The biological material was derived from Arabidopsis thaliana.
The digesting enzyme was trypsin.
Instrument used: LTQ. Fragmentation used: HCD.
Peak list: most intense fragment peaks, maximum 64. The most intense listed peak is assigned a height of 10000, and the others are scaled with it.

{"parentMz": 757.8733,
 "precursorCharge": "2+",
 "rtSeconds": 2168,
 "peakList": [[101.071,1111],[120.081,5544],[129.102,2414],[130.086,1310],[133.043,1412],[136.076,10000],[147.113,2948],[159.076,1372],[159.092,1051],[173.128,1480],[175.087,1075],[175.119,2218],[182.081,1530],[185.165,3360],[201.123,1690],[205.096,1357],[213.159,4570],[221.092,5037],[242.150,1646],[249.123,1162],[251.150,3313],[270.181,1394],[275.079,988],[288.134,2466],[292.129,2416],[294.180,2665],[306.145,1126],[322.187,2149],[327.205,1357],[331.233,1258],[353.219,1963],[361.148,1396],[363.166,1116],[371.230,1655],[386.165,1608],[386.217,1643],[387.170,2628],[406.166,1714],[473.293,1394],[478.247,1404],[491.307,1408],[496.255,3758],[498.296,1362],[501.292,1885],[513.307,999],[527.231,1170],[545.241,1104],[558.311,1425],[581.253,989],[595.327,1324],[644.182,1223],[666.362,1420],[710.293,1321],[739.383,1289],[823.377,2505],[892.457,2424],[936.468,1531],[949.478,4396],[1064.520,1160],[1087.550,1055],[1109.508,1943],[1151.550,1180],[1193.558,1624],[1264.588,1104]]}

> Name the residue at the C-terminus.
R, that is, arginine.

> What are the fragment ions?
175.12 y1; 581.25 y4; 710.29 y5; 823.38 y6; 936.47 y7; 1064.52 y9; 1151.55 y10; 201.12 b2; 1087.55 y10-64; 173.13 a2; 133.04 imm. C(cam); 136.08 imm. Y

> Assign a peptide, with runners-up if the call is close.
1. VTYSGAILEVC[+57.0215]M[+15.9949]R, probability 99%

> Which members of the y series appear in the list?
y1, y4, y5, y6, y7, y9 and y10.

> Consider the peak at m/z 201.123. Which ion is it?
m/z 201.123 is identified as b2, representing the first 2 residues (VT), charge 1+.

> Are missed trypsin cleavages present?
Missed sites: 0.

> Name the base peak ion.
At m/z 136.076: imm. Y, corresponding to the immonium ion of tyrosine.